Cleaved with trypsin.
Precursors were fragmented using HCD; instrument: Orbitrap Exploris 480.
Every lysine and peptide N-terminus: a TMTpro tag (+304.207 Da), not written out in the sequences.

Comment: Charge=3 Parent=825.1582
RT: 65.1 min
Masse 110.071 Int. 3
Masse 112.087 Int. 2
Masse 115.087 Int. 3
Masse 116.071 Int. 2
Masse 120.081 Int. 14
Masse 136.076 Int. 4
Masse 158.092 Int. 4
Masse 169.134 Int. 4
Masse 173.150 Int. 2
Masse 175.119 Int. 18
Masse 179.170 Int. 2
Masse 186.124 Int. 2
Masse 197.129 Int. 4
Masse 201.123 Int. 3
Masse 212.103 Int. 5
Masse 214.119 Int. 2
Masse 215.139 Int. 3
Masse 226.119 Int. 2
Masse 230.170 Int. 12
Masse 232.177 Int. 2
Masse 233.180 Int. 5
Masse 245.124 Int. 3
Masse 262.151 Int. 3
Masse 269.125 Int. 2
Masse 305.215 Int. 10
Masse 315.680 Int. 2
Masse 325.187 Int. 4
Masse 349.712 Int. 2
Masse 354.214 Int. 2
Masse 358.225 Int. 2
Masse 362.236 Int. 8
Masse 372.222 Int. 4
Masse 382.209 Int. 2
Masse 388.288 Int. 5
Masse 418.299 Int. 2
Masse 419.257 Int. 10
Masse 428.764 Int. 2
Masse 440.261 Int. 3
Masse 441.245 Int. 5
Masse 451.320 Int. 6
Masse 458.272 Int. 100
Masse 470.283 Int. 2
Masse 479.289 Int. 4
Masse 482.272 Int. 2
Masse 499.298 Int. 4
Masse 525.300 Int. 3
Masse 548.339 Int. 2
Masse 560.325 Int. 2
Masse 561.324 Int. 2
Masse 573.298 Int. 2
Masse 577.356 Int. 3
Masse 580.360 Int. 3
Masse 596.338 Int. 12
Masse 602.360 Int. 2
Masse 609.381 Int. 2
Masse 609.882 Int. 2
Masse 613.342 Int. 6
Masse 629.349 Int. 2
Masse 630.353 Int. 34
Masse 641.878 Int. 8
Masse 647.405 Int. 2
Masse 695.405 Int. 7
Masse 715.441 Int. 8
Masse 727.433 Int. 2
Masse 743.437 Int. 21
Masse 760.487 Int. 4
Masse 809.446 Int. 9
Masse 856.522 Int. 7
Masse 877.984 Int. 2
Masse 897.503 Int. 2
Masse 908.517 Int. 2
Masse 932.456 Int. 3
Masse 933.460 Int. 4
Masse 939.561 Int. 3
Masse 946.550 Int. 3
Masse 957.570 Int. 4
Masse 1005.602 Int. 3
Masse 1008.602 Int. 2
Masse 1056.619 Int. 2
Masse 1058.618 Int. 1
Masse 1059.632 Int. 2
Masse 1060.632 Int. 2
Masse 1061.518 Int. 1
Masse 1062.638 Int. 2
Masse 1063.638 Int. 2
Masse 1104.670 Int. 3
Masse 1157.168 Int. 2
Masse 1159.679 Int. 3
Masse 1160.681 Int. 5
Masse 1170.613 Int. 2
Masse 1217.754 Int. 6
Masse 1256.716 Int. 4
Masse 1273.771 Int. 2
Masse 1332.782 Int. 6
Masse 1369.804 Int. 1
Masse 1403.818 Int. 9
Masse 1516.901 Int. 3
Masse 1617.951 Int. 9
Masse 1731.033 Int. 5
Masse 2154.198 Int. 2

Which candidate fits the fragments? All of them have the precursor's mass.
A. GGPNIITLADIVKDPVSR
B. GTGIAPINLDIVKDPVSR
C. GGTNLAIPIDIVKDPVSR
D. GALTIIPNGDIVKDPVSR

GGPNIITLADIVKDPVSR, listed as A.

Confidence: high, 99%
Peak annotations: 112.087 -> imm(R-17), 158.092 -> y1-17, 169.134 -> internal-PV-28, 175.119 -> y1, 197.129 -> internal-PV, 212.103 -> internal-PN, 215.139 -> internal-IT, 245.124 -> y2-17, 262.151 -> y2, 269.125 -> internal-GPN, 305.215 -> tag ion, 325.187 -> internal-PNI, 362.236 -> b1, 382.209 -> internal-GPNI, 419.257 -> b2, 440.261 -> y4-18, 441.245 -> y4-17, 458.272 -> y4, 548.339 -> internal-KD, 573.298 -> y5, 602.360 -> a4, 609.381 -> y8^2, 609.882 -> y8^2 iso1, 630.353 -> b4, 647.405 -> internal-VKD, 715.441 -> a5, 743.437 -> b5, 760.487 -> internal-DIVK, 856.522 -> b6, 939.561 -> b7-18, 957.570 -> b7, 1005.602 -> y6, 1008.602 -> b14^2, 1056.619 -> y17^2, 1104.670 -> y7, 1217.754 -> y8, 1256.716 -> b10, 1332.782 -> y9, 1369.804 -> b11, 1403.818 -> y10, 1516.901 -> y11, 1617.951 -> y12, 1731.033 -> y13